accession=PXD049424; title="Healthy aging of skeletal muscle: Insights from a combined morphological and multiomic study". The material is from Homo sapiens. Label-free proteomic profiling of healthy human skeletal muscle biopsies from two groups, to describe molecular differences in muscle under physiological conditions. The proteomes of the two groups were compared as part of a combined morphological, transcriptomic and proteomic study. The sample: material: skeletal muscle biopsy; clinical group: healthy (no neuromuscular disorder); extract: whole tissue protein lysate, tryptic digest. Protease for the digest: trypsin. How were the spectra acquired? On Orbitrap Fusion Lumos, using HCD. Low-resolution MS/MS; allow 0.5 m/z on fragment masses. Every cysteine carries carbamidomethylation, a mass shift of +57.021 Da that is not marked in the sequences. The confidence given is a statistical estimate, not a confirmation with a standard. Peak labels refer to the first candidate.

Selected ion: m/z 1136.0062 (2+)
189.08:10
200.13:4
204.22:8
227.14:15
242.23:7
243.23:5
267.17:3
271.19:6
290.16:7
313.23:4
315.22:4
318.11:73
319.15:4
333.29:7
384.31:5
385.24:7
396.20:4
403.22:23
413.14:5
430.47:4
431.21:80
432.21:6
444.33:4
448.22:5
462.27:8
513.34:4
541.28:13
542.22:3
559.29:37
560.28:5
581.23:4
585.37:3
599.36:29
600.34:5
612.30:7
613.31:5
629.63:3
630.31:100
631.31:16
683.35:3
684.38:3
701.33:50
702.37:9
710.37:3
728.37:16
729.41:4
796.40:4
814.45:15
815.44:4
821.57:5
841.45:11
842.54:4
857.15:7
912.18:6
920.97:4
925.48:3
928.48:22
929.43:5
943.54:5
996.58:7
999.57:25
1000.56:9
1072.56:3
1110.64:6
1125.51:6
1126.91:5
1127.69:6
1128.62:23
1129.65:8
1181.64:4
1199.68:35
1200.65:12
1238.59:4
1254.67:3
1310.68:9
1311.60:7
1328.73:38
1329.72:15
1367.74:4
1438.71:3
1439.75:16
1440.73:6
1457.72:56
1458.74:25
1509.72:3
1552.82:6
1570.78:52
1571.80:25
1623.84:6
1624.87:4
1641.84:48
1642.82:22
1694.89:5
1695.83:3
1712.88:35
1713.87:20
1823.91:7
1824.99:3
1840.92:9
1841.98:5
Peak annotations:
* 204.22 = y2
* 333.29 = y3
* 462.27 = y4
* 599.36 = y5
* 728.37 = y6
* 841.45 = y7
* 928.48 = y8
* 999.57 = y9
* 1128.62 = y10
* 1199.68 = y11
* 1328.73 = y12
* 1457.72 = y13
* 1570.78 = y14
* 1641.84 = y15
* 821.57 = y15^2+
* 1712.88 = y16
* 857.15 = y16^2+
* 1840.92 = y17
* 920.97 = y17^2+
* 189.08 = b1
* 318.11 = b2
* 431.21 = b3
* 559.29 = b4
* 630.31 = b5
* 701.33 = b6
* 814.45 = b7
* 943.54 = b8
* 1072.56 = b9
* 315.22 = y3-H2O
* 444.33 = y4-H2O
* 710.37 = y6-H2O
* 1110.64 = y10-H2O
* 1181.64 = y11-H2O
* 1310.68 = y12-H2O
* 1439.75 = y13-H2O
* 1552.82 = y14-H2O
* 1623.84 = y15-H2O
* 1694.89 = y16-H2O
* 1823.91 = y17-NH3
* 413.14 = b3-H2O
* 541.28 = b4-H2O
* 612.30 = b5-H2O
* 683.35 = b6-H2O
* 684.38 = b6-NH3
* 796.40 = b7-H2O
* 925.48 = b8-H2O
* 1125.51 = b10-H2O
* 1254.67 = b11-H2O
* 290.16 = a2
* 403.22 = a3
* 432.21 = b3 M+1
* 560.28 = b4 M+1
* 631.31 = b5 M+1
* 702.37 = b6 M+1
* 815.44 = b7 M+1
* 842.54 = y7 M+1
* 929.43 = y8 M+1
* 1000.56 = y9 M+1
* 1129.65 = y10 M+1
* 1200.65 = y11 M+1
* 1329.72 = y12 M+1
* 1458.74 = y13 M+1
* 1571.80 = y14 M+1
* 1642.82 = y15 M+1
* 1713.87 = y16 M+1
* 1824.99 = y17-NH3 M+1
* 1841.98 = y17 M+1
Proposed peptides: {"[Formyl]-CELQAALEEAEASLEHEEGK": 0.45, "[Formyl]-CEIQAALEEAEASLEHEEGK": 0.45}
These differ only by I and L, which have the same mass.